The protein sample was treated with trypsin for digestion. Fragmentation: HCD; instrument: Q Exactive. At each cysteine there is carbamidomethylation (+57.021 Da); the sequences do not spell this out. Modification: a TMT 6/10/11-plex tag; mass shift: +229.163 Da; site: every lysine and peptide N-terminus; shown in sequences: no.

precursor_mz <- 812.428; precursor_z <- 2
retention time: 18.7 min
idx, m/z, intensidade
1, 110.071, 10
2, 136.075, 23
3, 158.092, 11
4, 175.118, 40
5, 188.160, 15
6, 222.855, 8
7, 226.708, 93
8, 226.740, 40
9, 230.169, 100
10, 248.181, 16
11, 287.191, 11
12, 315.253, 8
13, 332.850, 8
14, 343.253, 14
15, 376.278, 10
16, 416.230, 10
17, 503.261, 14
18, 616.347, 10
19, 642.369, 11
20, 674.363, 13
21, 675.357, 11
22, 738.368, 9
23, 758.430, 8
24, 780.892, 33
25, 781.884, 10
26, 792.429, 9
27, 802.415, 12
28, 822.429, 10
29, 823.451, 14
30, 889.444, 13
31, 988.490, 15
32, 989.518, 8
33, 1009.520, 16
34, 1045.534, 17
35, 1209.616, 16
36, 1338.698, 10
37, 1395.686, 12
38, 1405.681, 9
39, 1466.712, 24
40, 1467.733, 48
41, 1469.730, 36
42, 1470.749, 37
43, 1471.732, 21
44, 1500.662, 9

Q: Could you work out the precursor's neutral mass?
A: 1622.841 Da, calculated as (m/z − 1.00728) × 2.

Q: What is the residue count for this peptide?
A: 13 residues.

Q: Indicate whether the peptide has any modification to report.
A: Negative.

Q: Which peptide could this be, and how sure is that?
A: GESIGESVGYQIR
Conf.: 99%

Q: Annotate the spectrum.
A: {"tag ion": 230.17, "y1": 175.12, "Y immonium": 136.08, "b9": 1045.53, "b8": 988.49, "b3": 503.26, "b7": 889.44, "b6": 802.42, "b1": 287.19, "y1-NH3": 158.09, "b2": 416.23, "y7": 822.43, "b4": 616.35}

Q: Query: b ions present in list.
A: b1, b2, b3, b4, b6, b7, b8 and b9.

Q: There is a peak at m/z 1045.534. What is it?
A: m/z 1045.534 represents b9, namely the first 9 residues (GESIGESVG), charge 1+.

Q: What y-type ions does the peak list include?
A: y1 and y7.

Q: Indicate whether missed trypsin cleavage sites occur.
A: Zero.